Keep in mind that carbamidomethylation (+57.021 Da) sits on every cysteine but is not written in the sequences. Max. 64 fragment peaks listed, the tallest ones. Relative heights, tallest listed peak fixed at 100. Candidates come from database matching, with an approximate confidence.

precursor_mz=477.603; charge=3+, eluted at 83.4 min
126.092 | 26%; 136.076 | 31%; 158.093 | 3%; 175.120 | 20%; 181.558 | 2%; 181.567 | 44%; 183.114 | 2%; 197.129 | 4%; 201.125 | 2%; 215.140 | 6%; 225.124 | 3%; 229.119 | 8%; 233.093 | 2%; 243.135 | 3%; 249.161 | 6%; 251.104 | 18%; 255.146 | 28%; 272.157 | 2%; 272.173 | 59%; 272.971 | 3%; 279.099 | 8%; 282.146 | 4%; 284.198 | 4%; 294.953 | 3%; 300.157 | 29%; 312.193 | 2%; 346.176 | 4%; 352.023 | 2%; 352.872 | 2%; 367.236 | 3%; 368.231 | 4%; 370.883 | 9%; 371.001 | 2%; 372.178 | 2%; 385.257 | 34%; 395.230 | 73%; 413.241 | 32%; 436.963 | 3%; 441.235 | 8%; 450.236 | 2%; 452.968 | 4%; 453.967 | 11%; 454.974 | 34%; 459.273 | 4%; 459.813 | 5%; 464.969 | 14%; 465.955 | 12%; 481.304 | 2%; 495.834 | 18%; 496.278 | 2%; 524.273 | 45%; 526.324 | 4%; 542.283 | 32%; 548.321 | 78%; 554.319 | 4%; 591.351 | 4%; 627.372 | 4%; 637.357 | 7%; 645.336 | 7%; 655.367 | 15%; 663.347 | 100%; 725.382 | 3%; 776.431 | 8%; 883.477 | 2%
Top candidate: EIK(+42.01)ELLDYLPR
Assignment confidence: confident
Modifications: acetylation on K3; Cleavages seen: 9 of 10
Fragment matches: 126.092 [immonium K(ac)-17]; 136.076 [immonium Y]; 158.093 [y1-17]; 175.120 [y1]; 201.125 [internal LD-28]; 215.140 [a2]; 225.124 [b2-18]; 229.119 [internal LD]; 243.135 [b2]; 251.104 [internal DY-28]; 255.146 [y2-17]; 272.173 [y2]; 279.099 [internal DY]; 282.146 [internal K(+42.01)E-18]; 284.198 [internal IK(+42.01)]; 300.157 [internal K(+42.01)E]; 368.231 [y3-17]; 385.257 [y3]; 395.230 [b3-18]; 413.241 [b3]; 524.273 [b4-18]; 526.324 [internal IK(+42.01)EL]; 542.283 [b4]; 548.321 [y4]; 627.372 [a5]; 637.357 [b5-18]; 645.336 [y5-18]; 655.367 [b5]; 663.347 [y5]; 776.431 [y6]; 883.477 [b7]

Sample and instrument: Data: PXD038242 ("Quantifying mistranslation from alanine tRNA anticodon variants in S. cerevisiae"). Organism: Saccharomyces cerevisiae. Experimental condition: material: cells; medium: medium lacking leucine and uracil. For digestion, trypsin was used. Mass spectrometer Orbitrap Eclipse, fragmentation HCD.